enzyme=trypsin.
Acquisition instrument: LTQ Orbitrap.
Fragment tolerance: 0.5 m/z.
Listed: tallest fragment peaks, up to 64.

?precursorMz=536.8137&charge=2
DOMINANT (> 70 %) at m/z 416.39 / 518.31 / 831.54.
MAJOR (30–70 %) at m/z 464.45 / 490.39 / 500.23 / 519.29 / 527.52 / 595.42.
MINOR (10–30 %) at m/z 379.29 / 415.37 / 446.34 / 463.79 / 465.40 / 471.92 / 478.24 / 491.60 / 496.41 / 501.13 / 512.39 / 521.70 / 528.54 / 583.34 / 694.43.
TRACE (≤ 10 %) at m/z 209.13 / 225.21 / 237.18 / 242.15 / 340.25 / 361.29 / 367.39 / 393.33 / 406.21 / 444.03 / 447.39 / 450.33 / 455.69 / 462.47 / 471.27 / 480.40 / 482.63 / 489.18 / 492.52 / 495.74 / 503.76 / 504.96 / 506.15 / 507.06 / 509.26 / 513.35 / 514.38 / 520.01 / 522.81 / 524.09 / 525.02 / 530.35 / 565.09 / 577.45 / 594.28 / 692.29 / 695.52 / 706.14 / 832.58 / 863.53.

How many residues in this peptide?
It contains 9 residues.

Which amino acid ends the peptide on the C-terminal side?
R (arginine).

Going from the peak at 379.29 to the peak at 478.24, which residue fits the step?
The peaks are 98.95 apart, matching valine (V) with residue mass 99.07.

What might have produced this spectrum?
1. IQHVVESVR[Label:13C(6)] - 99%

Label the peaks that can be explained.
225.21 = b2-NH3 | 242.15 = b2 | 361.29 = b3-H2O | 367.39 = y3 | 379.29 = b3 | 416.39 = y7²⁺ | 450.33 = a4 | 478.24 = b4 | 496.41 = y4 | 527.52 = precursor-H2O²⁺ | 595.42 = y5 | 694.43 = y6 | 695.52 = y6 isotope | 831.54 = y7 | 832.58 = y7 isotope